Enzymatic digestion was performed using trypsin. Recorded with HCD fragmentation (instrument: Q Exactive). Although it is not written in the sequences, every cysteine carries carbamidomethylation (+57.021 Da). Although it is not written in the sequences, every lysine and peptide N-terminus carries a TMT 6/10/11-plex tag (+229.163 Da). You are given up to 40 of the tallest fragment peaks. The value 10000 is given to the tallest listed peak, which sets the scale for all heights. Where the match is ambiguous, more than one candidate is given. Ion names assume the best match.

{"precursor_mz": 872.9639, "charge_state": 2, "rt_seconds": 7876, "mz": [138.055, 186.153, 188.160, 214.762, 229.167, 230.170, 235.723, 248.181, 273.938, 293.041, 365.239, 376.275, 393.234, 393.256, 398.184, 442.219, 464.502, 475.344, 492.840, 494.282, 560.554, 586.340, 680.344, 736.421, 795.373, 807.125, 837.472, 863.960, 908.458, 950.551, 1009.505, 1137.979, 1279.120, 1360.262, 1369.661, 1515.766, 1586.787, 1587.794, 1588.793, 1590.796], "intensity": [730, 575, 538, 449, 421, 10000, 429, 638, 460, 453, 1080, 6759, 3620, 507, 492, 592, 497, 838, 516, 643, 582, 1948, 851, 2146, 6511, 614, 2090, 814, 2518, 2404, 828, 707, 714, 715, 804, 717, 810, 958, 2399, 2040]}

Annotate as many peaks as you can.
y1 at 376.275, y2 at 475.344, y4 at 736.421, y5 at 837.472, y6 at 950.551, b1 at 393.234, b2 at 494.282, b4 at 680.344, b5 at 795.373, b6 at 908.458, b7 at 1009.505, b10 at 1369.661, a1 at 365.239, prec-H2O++ at 863.960, whole tag at 230.170

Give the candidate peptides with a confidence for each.
YTGEDLTCTVK (very strong, 99%)